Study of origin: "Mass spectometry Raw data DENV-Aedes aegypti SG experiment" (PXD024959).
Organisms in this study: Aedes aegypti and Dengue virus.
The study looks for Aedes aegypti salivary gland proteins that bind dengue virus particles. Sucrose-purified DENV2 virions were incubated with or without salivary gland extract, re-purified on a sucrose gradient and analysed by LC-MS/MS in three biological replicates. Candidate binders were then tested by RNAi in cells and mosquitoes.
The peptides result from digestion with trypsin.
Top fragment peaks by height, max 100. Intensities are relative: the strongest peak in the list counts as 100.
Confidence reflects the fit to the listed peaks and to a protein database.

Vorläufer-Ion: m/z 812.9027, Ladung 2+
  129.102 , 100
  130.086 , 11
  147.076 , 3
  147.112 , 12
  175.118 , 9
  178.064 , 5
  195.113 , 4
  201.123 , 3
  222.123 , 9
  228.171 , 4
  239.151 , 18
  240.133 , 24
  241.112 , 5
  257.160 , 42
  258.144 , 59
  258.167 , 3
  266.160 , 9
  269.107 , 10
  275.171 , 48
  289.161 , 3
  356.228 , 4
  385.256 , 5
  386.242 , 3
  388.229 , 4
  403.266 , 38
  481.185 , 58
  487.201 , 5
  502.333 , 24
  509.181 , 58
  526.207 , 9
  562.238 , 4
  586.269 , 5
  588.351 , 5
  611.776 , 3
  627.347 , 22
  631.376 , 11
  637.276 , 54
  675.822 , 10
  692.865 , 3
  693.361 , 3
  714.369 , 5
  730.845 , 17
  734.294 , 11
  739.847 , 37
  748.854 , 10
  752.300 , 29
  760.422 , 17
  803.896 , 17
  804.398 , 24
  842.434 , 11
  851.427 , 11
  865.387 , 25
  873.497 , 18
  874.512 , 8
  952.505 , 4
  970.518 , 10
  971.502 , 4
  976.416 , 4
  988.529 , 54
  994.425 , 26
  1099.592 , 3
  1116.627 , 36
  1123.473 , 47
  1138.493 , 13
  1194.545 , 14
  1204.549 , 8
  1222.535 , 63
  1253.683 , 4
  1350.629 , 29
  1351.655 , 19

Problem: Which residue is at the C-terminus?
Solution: Lysine, i.e. K.

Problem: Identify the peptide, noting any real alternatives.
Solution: {"(pyro)-QEMHKDLEEVKQK": "99%"}

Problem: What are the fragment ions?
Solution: y1-H2O = 129.10, b10 = 1222.54, y2-NH3 = 258.14, a4 = 481.19, b4 = 509.18, b5 = 637.28, y8 = 988.53, y2 = 275.17, b9 = 1123.47, y2-H2O = 257.16, y3 = 403.27, b12++ = 739.85, y9 = 1116.63, b11 = 1350.63, b6 = 752.30, b8 = 994.43, b7 = 865.39, parent-NH3++ = 804.40, y4 = 502.33, y10++ = 627.35, y7 = 873.50, b12-H2O++ = 730.85, parent-H2O++ = 803.90, y6 = 760.42, a10 = 1194.55, y1 = 147.11, y5 = 631.38, b6-H2O = 734.29, y1-NH3 = 130.09, b11++ = 675.82, internal-MH = 269.11, y8-H2O = 970.52, internal-HK = 266.16, internal-MH-CO = 241.11, internal-DLEE = 487.20, y3-H2O = 385.26, internal-VKQ = 356.23, y10 = 1253.68, internal-VK = 228.17, b8-H2O = 976.42, b9++ = 562.24, y8-NH3 = 971.50, y9-NH3 = 1099.59, b10++ = 611.78, y11++ isotope = 693.36, y11++ = 692.87, y3-NH3 = 386.24

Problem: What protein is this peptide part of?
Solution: Apolipoprotein A-I (APOA1, P15497, Bos taurus), residues 107 to 119.

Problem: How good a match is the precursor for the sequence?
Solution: Calculated m/z: 812.9036; error: -1.1 ppm.